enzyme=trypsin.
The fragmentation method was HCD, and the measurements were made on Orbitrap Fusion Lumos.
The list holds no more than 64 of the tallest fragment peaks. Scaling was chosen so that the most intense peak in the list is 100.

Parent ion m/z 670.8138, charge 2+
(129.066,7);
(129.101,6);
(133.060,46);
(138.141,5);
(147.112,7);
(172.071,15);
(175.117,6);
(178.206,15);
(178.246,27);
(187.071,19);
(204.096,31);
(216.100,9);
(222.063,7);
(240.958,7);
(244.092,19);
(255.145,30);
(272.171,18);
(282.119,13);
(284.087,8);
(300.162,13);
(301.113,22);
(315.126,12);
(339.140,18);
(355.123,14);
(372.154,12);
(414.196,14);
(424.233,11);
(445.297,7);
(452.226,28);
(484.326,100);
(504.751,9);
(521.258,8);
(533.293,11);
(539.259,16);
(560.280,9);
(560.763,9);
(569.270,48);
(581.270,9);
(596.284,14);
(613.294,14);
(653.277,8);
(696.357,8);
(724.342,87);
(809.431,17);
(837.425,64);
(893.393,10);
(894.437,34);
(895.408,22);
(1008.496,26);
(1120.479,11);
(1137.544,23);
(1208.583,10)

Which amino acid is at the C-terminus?
N, asparagine.

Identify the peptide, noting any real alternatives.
{"GSHGLSGQIGNEAN": 0.99}

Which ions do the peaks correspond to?
- y1, 133.060
- int GN, 172.071
- y2-NH3, 187.071
- y2, 204.096
- int NE-CO, 216.100
- int NE, 244.092
- b3, 282.119
- int GNE, 301.113
- y3-H2O, 315.126
- b4, 339.140
- int GNEA, 372.154
- a5, 424.233
- b5, 452.226
- b11^2, 504.751
- b6, 539.259
- b12-NH3^2, 560.763
- b12^2, 569.270
- b7, 596.284
- b8, 724.342
- a9, 809.431
- b9, 837.425
- b10, 894.437
- b11, 1008.496
- b12-NH3, 1120.479
- b12, 1137.544
- b13, 1208.583